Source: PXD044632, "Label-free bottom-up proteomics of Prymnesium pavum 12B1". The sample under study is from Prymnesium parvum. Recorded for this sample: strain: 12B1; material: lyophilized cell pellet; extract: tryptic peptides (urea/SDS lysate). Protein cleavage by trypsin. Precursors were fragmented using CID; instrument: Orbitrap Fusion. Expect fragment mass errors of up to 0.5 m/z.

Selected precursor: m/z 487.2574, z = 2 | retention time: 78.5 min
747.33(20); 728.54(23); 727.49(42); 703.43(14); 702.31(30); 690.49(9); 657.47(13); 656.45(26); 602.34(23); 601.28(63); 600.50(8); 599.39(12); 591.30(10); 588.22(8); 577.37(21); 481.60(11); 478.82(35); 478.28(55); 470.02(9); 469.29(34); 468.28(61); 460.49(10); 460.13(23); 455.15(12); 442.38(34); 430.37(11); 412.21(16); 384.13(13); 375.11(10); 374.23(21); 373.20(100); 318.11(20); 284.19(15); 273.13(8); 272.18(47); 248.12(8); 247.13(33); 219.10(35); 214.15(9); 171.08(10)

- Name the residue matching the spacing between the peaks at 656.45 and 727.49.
  The gap is 71.04, which matches alanine (A), residue mass 71.04.

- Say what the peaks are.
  {"272.18": "y(2) +PR", "373.20": "y(3) +T", "599.39": "y(5) +LL", "656.45": "y(6) +G", "727.49": "y(7) +A", "247.13": "b(2) +DM", "318.11": "b(3) +A", "601.28": "b(6) +GLL", "702.31": "b(7) +T", "219.10": "a(2)", "478.28": "prec-18^2", "374.23": "y(3) M+1", "602.34": "b(6) M+1", "657.47": "y(6) M+1", "703.43": "b(7) M+1", "728.54": "y(7) M+1"}

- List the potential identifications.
  DMAGLLTPR
Posterior probability: 99%

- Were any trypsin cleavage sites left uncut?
  None.

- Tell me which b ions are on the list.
  b2, b3, b6 and b7.

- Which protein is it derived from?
  pyruvate carboxylase (AB1Y20_022075, A0AB34JG84), residues 797 to 805.

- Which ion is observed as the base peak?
  You are looking at y(3) at m/z 373.20, which corresponds to the last 3 residues (TPR), charge 1+.